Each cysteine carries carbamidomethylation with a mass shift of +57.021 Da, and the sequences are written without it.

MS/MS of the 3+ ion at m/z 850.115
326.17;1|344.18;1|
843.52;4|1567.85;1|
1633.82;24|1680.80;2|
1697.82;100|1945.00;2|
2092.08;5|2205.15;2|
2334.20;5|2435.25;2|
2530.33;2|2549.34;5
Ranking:
  LTEIFDYVHNVM(+15.99)NIPHHIIVK (90%)
PTMs: oxidation on M12
Formula: C118H182N30O31S
Share of listed intensity explained: 15%
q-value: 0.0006
Precursor neutral mass: 2547.323 Da
Order taken from the database: D6-V8, H9-I14, P15-K21
Peak labels:
- 326.17: b3-18
- 344.18: b3
- 843.52: y7
- 1567.85: y13
- 1945.00: y16
- 2092.08: y17
- 2205.15: y18
- 2334.20: y19
- 2435.25: y20

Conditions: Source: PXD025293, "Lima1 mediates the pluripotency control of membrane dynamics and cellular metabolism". Sample species: Mus musculus. Experimental condition: treatment: proximity-dependent biotinylation of Lima1 interactors; extract: anti-biotin antibody enrichment of biotinylated peptides. Digestion protease: trypsin. The experiment used timsTOF Pro as its mass spectrometer. Processing: isotope clusters collapsed and converted to charge 1; other peaks left as measured.